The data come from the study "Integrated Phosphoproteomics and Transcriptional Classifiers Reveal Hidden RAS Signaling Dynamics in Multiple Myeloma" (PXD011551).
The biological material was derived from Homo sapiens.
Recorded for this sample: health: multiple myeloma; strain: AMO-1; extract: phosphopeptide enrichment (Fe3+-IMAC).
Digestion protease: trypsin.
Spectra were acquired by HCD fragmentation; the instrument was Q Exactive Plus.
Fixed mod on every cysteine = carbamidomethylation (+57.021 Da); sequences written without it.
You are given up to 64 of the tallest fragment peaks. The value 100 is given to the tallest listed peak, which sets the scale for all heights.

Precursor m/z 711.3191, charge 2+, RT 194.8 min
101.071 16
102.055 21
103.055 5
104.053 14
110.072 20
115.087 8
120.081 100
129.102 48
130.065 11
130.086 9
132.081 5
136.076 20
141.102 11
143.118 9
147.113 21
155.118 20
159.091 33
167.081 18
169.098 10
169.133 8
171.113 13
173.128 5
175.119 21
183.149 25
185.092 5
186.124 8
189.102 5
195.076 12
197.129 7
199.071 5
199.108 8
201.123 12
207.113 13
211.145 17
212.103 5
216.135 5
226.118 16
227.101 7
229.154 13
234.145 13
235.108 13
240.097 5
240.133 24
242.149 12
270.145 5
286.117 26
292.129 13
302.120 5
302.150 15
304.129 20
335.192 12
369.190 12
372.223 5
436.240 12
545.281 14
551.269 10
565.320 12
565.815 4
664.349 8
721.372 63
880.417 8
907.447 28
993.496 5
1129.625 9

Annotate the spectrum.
[(120.081, "immonium F"), (129.102, "y1-H2O"), (130.086, "y1-NH3"), (147.113, "y1"), (159.091, "immonium W"), (207.113, "a2"), (216.135, "y2-H2O"), (234.145, "y2"), (235.108, "b2"), (304.129, "b3-H3PO4"), (335.192, "y3"), (436.240, "y4"), (545.281, "y10-H3PO4++"), (551.269, "y5"), (664.349, "y6"), (721.372, "y7"), (907.447, "y8")]

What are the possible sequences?
FSS[+79.9663]LWGLDTTSK, probability 98%

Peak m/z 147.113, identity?
m/z 147.113 is assigned as y1, that is, the last residue (K), charge 1+.

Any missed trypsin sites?
Zero missed sites.

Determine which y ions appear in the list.
y1, y2, y3, y4, y5, y6, y7 and y8.

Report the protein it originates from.
Rho guanine nucleotide exchange factor TIAM1 (TIAM1, Q13009), residues 693 to 704.